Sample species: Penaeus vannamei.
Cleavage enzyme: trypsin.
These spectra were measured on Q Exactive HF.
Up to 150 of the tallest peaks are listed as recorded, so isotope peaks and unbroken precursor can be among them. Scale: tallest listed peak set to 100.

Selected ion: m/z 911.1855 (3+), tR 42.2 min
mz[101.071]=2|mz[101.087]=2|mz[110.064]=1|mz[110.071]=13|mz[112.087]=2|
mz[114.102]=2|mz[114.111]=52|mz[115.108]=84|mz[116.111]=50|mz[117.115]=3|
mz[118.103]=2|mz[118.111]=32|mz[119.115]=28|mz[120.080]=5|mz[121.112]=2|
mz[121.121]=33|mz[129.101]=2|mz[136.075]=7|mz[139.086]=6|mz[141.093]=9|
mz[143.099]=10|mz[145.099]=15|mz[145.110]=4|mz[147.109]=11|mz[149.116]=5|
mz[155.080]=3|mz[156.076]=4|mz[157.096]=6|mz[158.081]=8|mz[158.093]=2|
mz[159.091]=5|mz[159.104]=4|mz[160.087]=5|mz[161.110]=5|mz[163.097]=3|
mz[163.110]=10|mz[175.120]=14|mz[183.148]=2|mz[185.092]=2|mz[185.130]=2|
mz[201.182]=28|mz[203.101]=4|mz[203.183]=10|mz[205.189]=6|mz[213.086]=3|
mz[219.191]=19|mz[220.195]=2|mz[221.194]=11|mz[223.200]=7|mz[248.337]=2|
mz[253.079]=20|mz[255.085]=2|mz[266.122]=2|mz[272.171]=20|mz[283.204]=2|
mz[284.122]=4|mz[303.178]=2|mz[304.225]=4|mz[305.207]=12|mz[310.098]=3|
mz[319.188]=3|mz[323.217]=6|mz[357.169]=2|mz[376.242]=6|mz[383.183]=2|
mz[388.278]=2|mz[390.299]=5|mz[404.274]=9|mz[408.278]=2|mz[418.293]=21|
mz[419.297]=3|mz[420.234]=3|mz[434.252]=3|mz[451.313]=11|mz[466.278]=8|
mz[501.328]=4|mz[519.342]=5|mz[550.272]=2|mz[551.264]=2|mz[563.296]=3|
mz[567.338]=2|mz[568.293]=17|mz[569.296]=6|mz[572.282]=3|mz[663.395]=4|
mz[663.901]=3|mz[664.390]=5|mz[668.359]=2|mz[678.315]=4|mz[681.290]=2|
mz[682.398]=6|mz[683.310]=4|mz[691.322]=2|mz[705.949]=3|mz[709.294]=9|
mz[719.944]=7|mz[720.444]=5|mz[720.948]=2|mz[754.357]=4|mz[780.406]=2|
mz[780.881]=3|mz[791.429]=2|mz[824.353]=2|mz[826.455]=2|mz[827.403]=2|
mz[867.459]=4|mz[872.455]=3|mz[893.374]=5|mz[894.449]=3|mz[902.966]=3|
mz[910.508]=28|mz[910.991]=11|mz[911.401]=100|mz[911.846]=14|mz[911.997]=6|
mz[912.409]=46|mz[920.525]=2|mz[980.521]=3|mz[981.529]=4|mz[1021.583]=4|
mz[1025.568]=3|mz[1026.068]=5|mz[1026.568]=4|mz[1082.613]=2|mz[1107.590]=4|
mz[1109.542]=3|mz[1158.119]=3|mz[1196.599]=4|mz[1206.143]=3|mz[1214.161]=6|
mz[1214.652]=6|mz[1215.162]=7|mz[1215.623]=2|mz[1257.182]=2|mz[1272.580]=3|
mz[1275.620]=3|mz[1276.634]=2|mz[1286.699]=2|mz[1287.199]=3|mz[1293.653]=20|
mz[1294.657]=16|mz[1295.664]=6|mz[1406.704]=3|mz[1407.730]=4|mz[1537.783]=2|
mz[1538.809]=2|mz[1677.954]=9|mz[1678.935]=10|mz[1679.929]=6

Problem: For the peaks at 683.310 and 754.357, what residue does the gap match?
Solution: Here the gap is 71.047, a match for alanine (A) with its residue mass of 71.037.

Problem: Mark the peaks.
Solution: 175.120: y1 +R, 303.178: y2 +Q, 568.293: y4 +QH, 683.310: y5 +D, 754.357: y6 +A, 867.459: y7 +L, 980.521: y8 +L, 1196.599: y10 +SE, 1293.653: y11 +P, 1025.568: y15 2+, 418.293: b1 +(itraq8)-L, 519.342: b2 +T, 682.398: b3 +Y, 663.395: b6 2+ +PNK(itraq8), 719.944: b7 2+ +L, 1082.613: b14 2+, 158.093: y1-NH3, 551.264: y4-NH3, 1275.620: y11-H2O, 501.328: b2-H2O, 664.390: b3-H2O, 390.299: a1, 101.071: imm. Q, 110.071: imm. H, 112.087: imm. R-NH3, 136.075: imm. Y, 114.102: reporter, 114.111: reporter, 115.108: reporter, 116.111: reporter, 117.115: reporter, 118.103: reporter, 118.111: reporter, 119.115: reporter, 121.112: reporter, 121.121: reporter, 419.297: b1 13C, 569.296: y4 13C, 663.901: b6 2+ 13C, 720.444: b7 2+ 13C, 720.948: b7 2+ 13C2, 981.529: y8 13C, 1026.068: y15 2+ 13C, 1026.568: y15 2+ 13C2, 1276.634: y11-H2O 13C, 1294.657: y11 13C, 1295.664: y11 13C2

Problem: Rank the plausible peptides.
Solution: (itraq8)-LTYPNK(itraq8)LPSELLADQHQR (prob. 0.99)

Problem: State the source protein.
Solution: Dolichyl-diphosphooligosaccharide--protein glycosyltransferase subunit 2 (C7M84_014726, A0A3R7QH39), residues 426 to 443.